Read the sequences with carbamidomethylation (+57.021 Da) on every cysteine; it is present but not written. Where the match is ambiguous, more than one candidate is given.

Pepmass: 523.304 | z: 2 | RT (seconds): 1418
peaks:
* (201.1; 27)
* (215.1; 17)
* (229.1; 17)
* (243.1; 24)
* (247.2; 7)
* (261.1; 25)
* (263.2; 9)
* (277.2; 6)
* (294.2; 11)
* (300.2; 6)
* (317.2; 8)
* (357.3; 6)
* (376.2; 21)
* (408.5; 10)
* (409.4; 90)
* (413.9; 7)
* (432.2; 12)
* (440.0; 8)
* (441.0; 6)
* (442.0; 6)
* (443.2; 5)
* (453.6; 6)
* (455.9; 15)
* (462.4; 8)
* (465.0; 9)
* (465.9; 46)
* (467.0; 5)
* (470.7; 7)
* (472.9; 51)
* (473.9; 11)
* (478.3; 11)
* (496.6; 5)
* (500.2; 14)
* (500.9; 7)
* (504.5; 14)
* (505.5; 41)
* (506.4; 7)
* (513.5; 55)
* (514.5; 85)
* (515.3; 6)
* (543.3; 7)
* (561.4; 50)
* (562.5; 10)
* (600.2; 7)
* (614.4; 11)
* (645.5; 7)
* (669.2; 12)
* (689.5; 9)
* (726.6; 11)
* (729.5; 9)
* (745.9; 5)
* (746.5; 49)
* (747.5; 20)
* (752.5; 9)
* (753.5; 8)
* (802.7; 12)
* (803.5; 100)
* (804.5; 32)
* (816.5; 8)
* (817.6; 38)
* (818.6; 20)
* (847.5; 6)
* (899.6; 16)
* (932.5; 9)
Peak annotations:
mz,ion
294.2,y(2)
561.4,y(5)
689.5,y(6)
746.5,y(7)
817.6,y(8)
409.4,y(8)++
465.9,y(9)++
229.1,b(2)
300.2,b(3)
357.3,b(4)
752.5,b(8)
899.6,b(9)
277.2,y(2)-NH3
543.3,y(5)-H2O
729.5,y(7)-NH3
201.1,a(2)
514.5,parent-H2O++
562.5,y(5) isotope
747.5,y(7) isotope
818.6,y(8) isotope
Top candidate: DLAGKPAVFK (confident, 99%)
Intensity explained: 44%; Cleavages seen: 7 of 9; Protein match: Trigger factor (tig, P80698); Position in protein: 227-236; Organism: Bacillus subtilis; Stretches of unproven order: P6-V8

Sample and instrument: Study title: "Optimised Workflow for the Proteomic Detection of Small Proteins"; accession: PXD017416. Material from Bacillus subtilis subsp. subtilis str. 168 was analysed. Sample conditions: strain: 168 trp+; material: cells (intracellular proteins); extract: Arg-C digest; method: LTQ Orbitrap Elite, CID. Frag. method: CID. MS2 resolution: low (0.5 m/z tolerance).